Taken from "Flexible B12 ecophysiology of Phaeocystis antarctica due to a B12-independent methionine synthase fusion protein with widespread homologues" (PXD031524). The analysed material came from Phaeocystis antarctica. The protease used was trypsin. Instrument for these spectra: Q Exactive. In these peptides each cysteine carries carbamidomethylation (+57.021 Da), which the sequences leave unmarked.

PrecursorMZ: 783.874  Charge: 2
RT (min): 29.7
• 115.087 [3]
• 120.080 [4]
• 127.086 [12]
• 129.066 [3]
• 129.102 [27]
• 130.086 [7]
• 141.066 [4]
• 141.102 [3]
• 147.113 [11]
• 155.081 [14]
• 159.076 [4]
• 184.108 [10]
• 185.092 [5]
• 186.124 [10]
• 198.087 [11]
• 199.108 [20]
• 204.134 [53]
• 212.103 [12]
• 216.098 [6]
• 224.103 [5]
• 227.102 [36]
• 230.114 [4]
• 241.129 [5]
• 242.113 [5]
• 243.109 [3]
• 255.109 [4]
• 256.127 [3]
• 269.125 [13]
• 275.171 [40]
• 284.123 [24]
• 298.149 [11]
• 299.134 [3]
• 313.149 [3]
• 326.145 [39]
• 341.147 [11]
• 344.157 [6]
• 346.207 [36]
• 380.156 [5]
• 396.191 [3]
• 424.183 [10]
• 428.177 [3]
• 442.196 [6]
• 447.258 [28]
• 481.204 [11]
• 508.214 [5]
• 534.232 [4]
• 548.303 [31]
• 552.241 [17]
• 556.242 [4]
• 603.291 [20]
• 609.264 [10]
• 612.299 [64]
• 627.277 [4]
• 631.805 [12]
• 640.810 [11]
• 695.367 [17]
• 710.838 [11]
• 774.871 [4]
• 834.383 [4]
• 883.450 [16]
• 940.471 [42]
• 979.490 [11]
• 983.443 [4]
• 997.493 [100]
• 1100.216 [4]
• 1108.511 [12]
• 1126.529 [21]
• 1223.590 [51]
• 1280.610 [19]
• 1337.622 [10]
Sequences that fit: {"AGTGGPEGGTSFTTAAGK": "high"}
Bonds covered: 15 of 17
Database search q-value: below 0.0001
Measured neutral mass: 1565.733 Da
Residues the ladder does not order: A1-G2, T10-S11
Interpreted peaks:
- 147.113: y1 +K
- 204.134: y2 +G
- 275.171: y3 +A
- 346.207: y4 +A
- 447.258: y5 +T
- 548.303: y6 +T
- 695.367: y7 +F
- 883.450: y9 +TS
- 940.471: y10 +G
- 997.493: y11 +G
- 1126.529: y12 +E
- 1223.590: y13 +P
- 612.299: y13²⁺
- 1280.610: y14 +G
- 640.810: y14²⁺
- 1337.622: y15 +G
- 129.066: b2 +AG
- 230.114: b3 +T
- 344.157: b5 +GG
- 627.277: b8 +PEG
- 129.102: y1-H2O
- 130.086: y1-NH3
- 186.124: y2-H2O
- 979.490: y11-H2O
- 603.291: y13-H2O²⁺
- 631.805: y14-H2O²⁺
- 710.838: y16-H2O²⁺
- 212.103: b3-H2O
- 269.125: b4-H2O
- 326.145: b5-H2O
- 552.241: b7-H2O
- 609.264: b8-H2O
- 774.871: prec-H2O²⁺
- 127.086: internal GP-CO
- 141.066: internal GT-H2O
- 155.081: internal GP
- 159.076: internal GT
- 198.087: internal GTG-H2O
- 199.108: internal PE-CO
- 216.098: internal GTG
- 227.102: internal PE
- 284.123: internal GPE
- 313.149: internal TGGP
- 341.147: internal GGPE
- 442.196: internal PEGGT
- 120.080: imm. F